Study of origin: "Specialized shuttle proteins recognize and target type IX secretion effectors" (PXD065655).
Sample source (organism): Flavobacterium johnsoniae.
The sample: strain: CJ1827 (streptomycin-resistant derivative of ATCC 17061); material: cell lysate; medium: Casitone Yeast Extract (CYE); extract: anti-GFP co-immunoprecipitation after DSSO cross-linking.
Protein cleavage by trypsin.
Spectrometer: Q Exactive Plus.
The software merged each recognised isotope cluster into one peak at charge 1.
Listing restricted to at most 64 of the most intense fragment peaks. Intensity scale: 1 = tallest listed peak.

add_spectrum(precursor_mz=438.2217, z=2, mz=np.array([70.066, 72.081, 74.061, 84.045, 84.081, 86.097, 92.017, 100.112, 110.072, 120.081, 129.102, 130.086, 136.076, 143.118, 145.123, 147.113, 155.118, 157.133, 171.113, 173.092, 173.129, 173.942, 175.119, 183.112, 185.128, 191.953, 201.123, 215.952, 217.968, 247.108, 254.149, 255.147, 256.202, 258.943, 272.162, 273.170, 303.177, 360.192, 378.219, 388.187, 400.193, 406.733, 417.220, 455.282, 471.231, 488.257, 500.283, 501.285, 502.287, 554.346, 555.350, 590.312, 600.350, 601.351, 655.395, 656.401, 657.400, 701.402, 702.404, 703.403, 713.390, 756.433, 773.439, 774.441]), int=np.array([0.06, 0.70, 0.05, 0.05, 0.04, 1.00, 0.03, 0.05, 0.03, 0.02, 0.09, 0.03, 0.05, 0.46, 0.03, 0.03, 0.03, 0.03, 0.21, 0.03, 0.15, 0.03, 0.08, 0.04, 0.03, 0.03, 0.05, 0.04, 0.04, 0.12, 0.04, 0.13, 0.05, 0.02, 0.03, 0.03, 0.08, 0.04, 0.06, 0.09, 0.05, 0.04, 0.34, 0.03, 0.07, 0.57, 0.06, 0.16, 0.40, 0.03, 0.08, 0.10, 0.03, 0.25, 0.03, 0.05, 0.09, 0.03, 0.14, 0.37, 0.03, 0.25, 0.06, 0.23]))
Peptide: (pyro)-QYLANQR [0.99]
PTMs: cyclisation to pyroglutamate on the N-terminus | Error: -1.0 ppm | Share of listed intensity explained: 33% | Bond coverage: 4 of 6 | Measured neutral mass: 874.429 Da
Annotation:
  86.097 L/I immonium
  488.257 y4
  417.220 y3
  247.108 a2
  388.187 b3
  303.177 y2
  175.119 y1
  471.231 y4-NH3
  136.076 Y immonium
  84.045 a1
  400.193 y3-NH3
  360.192 a3